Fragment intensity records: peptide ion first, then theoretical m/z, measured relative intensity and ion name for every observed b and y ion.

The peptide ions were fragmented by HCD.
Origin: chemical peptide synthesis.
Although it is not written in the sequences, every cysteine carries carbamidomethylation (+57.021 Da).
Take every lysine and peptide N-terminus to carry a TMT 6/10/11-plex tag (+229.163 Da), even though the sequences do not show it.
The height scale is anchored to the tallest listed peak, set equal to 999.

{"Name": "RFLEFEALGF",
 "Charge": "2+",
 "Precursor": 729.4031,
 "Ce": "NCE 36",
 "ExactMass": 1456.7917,
 "productMz": [1292.720,1235.699,1122.615,1051.577,922.535,775.466,646.864,646.424,618.353,561.811,533.340,526.292,461.771,386.271,336.192,223.108,166.086],
 "int": [40,50,410,529,70,130,110,30,160,739,10,999,90,30,20,180,170],
 "annotation": ["b9","b8","b7","b6","b5","b4","b9^2","b3","b8^2","b7^2","b2","b6^2","b5^2","b1","y3","y2","y1"]}

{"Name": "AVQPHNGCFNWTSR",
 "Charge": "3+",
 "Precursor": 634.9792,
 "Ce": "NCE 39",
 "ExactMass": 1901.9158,
 "productMz": [1141.484,1027.441,970.420,810.389,762.446,688.302,677.830,663.321,639.775,625.387,549.278,547.274,528.334,467.259,438.748,400.276,381.727,363.199,301.207,262.151,175.119],
 "int": [180,180,30,80,20,20,50,60,30,30,60,30,999,90,110,569,110,70,210,50,190],
 "annotation": ["y9","y8","y7","y6","b5","y11^2","b10^2","y5","y10^2","b4","y4","b8^2","b3","b7^2","b6^2","b2","b5^2","y3","b1","y2","y1"]}

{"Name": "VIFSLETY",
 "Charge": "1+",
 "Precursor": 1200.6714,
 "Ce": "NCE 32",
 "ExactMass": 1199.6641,
 "productMz": [1019.597,918.550,789.507,676.423,589.391,442.323,329.239,283.129,182.081],
 "int": [350,999,490,949,679,889,809,30,10],
 "annotation": ["b7","b6","b5","b4","b3","b2","b1","y2","y1"]}

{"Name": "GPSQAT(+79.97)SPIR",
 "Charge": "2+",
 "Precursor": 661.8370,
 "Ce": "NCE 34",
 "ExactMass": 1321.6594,
 "productMz": [1036.482,670.372,599.335,472.288,471.276,385.256,288.203,287.192,175.119],
 "int": [30,230,350,999,120,460,40,509,959],
 "annotation": ["y9","b5","b4","y4","b3","y3","y2","b1","y1"]}

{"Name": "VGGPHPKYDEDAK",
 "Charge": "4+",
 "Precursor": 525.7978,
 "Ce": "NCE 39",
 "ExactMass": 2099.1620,
 "productMz": [969.473,827.435,806.409,712.395,705.401,691.382,677.393,663.869,591.318,566.356,562.340,551.959,540.334,513.617,475.266,470.603,447.313,443.282,432.261,386.260,377.906,376.276,339.200,329.239],
 "int": [50,20,60,509,10,110,130,100,30,10,100,30,150,20,50,60,260,999,10,190,50,160,130,30],
 "annotation": ["y6","b11^2","y5","y8^2","b9^2","y4","b5","y7^2","y12^3","b7^2","y3","b11^3","b4","b10^3","y8^3","b9^3","y2","b3","b8^3","b2","b7^3","y1","b5^2","b1"]}

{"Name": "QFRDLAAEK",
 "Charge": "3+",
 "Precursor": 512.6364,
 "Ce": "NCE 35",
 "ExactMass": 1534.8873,
 "productMz": [1160.626,1031.583,960.546,889.509,875.504,776.425,661.398,647.393,580.817,576.355,516.306,505.318,480.777,445.258,388.716,376.276,358.229,331.203,288.681,120.081],
 "int": [70,50,50,20,150,90,20,579,230,909,150,719,180,110,999,709,270,210,40,60],
 "annotation": ["b8","b7","b6","b5","y6","b4","b3","y4","b8^2","y3","y7^2","y2","b6^2","b5^2","b4^2","y1","b1","b3^2","y3^2","imm F"]}

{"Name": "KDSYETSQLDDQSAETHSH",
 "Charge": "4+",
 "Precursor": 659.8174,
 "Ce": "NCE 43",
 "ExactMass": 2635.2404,
 "productMz": [1269.673,1182.641,1081.593,952.550,870.938,813.425,789.487,768.327,755.911,702.455,699.369,681.295,635.340,610.258,591.824,587.428,541.300,481.215,476.779,395.247,380.168,351.731,341.151,294.218,243.109,241.111,190.587,156.077],
 "int": [20,20,50,20,40,60,30,110,30,50,350,100,390,90,470,30,999,140,390,210,180,400,10,40,310,20,20,400],
 "annotation": ["b7","b6","b5","b4","b11^2","b10^2","b3","y7","b9^2","b2","b8^2","y6","b7^2","y5","b6^2","b1","b5^2","y4","b4^2","b3^2","y3","b2^2","y6^2","b1^2","y2","y4^2","y3^2","y1"]}

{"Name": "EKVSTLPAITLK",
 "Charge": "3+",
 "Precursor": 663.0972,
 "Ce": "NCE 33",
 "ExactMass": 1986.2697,
 "productMz": [1284.793,1116.703,1003.619,984.665,902.571,871.581,815.539,815.039,774.529,749.966,716.471,703.492,699.442,642.900,607.381,590.407,558.855,502.313,492.836,489.360,451.789,436.294,408.273,376.276,359.213,358.739],
 "int": [20,110,60,20,20,480,30,20,110,80,10,190,170,450,80,440,999,440,20,180,100,200,50,210,20,20],
 "annotation": ["b8","b6","b5","y7","b4","y6","b3","y11^2","y5","b10^2","b2","y4","b9^2","b8^2","b7^2","y3","b6^2","b5^2","y7^2","y2","b4^2","y6^2","b3^2","y1","b1","b2^2"]}

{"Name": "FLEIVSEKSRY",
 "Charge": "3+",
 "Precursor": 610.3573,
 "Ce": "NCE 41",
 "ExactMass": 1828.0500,
 "productMz": [1452.826,1339.742,1210.699,1097.615,1047.592,998.547,918.550,911.515,831.518,782.472,746.445,732.449,726.917,702.929,670.375,619.365,605.853,549.311,499.777,490.323,425.214,391.740,377.239,338.182,182.081],
 "int": [90,80,100,180,70,180,60,30,130,60,80,440,160,60,100,999,110,60,60,270,20,80,290,40,30],
 "annotation": ["y10","y9","y8","y7","b7","y6","b6","y5","b5","y4","b9^2","b4","y10^2","b8^2","y9^2","b3","y8^2","y7^2","y6^2","b2","y3","y4^2","b1","y2","y1"]}

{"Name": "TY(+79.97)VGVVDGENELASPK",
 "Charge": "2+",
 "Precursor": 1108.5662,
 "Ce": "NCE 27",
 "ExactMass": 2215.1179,
 "productMz": [1743.804,1656.772,1585.735,1543.817,1472.651,1387.727,1288.658,1229.565,1173.631,1100.523,1043.501,987.567,928.474,829.406,744.482,730.337,673.316,631.398,574.248,560.361,473.328,376.276,331.218],
 "int": [70,150,90,80,60,100,170,120,649,390,869,120,230,180,130,50,200,240,70,480,999,150,80],
 "annotation": ["b14","b13","b12","y13","b11","y11","y10","b9","y9","b8","b7","y7","b6","b5","y5","b4","b3","y4","b2","y3","y2","y1","b1"]}